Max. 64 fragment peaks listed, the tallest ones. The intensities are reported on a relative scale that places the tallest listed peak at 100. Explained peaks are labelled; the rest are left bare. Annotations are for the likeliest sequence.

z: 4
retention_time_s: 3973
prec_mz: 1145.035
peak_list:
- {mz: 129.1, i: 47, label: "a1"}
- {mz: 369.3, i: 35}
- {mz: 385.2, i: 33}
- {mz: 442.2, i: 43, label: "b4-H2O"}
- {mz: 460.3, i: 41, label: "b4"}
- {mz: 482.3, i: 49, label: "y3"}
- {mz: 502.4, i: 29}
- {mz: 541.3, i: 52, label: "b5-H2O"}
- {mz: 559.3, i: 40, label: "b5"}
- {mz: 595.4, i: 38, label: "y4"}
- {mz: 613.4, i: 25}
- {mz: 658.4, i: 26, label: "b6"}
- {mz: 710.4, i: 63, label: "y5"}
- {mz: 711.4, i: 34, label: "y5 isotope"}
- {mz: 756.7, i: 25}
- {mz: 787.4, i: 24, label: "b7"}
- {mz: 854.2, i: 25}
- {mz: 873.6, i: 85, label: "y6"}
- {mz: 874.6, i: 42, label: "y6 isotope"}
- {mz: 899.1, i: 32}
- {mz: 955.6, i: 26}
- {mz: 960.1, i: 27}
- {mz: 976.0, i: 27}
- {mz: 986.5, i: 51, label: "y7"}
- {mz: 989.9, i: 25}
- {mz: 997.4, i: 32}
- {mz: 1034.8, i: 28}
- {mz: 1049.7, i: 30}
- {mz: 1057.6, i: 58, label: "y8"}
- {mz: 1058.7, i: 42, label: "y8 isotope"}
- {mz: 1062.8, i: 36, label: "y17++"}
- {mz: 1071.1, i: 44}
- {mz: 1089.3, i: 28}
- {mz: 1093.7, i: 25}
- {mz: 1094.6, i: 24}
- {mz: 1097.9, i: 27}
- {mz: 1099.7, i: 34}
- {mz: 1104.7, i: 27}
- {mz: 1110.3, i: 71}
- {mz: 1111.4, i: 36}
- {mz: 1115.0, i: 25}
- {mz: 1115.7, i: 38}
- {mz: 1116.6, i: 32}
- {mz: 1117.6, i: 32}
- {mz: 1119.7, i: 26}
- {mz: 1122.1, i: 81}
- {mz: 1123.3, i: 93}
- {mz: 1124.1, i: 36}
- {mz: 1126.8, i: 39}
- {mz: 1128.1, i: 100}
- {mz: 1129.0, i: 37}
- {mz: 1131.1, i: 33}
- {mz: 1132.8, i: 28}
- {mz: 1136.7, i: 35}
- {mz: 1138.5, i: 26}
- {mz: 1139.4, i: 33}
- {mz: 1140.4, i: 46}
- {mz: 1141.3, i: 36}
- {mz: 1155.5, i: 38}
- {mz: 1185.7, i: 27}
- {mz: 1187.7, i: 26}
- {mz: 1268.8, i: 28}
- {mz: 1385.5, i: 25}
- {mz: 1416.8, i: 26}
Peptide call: [+57.0215]-VSDTVVEPYNATLSVHQLVENTDETYSIDNEALYDIC[+57.0215]FR
Est. probability: 0.35
Next best: none

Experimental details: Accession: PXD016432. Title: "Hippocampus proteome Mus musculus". Source species: Mus musculus. Protease: trypsin. Instrument: Orbitrap Fusion ETD (fragmentation by HCD). Low-resolution MS/MS; allow 0.5 m/z on fragment masses.